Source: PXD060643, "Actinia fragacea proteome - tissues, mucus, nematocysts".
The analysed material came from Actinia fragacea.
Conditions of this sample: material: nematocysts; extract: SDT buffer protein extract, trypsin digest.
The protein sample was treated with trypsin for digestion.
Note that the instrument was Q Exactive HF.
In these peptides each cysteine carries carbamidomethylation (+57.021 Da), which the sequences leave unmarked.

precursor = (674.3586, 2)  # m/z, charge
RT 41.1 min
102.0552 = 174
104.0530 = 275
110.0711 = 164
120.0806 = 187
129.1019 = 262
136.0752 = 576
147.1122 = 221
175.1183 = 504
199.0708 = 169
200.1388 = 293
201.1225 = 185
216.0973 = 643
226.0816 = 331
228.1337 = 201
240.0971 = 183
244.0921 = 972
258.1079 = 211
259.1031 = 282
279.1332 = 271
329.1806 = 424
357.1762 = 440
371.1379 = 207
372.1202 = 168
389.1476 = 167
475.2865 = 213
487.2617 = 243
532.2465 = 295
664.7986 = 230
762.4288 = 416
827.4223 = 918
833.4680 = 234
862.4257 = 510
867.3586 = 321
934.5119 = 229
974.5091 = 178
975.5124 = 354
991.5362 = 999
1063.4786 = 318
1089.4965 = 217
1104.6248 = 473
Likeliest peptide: NELGTASSITNLK 99%
Modifications: none; Formula: C56H98N16O22; Error: -1.1 ppm; Explained intensity: 52%; Backbone bonds with an ion: 7 of 12; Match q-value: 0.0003; Source protein: Titin-like isoform X3 (LOC116288075, A0A6P8HDK5); Precursor neutral mass: 1346.703 Da
Peak labels:
102.0552 = 174 (E immonium)
104.0530 = 275 (?)
110.0711 = 164 (?)
120.0806 = 187 (?)
129.1019 = 262 (y1-H2O)
136.0752 = 576 (?)
147.1122 = 221 (y1)
175.1183 = 504 (?)
199.0708 = 169 (?)
200.1388 = 293 (int(NL-CO))
201.1225 = 185 (int(SI))
216.0973 = 643 (a2)
226.0816 = 331 (b2-H2O)
228.1337 = 201 (int(NL))
240.0971 = 183 (?)
244.0921 = 972 (b2)
258.1079 = 211 (?)
259.1031 = 282 (?)
279.1332 = 271 (?)
329.1806 = 424 (a3)
357.1762 = 440 (b3)
371.1379 = 207 (?)
372.1202 = 168 (?)
389.1476 = 167 (?)
475.2865 = 213 (y4)
487.2617 = 243 (y10-H2O^2)
532.2465 = 295 (?)
664.7986 = 230 (?)
762.4288 = 416 (y7)
827.4223 = 918 (?)
833.4680 = 234 (y8)
862.4257 = 510 (?)
867.3586 = 321 (?)
934.5119 = 229 (y9)
974.5091 = 178 (y10-NH3)
975.5124 = 354 (?)
991.5362 = 999 (y10)
1063.4786 = 318 (?)
1089.4965 = 217 (?)
1104.6248 = 473 (y11)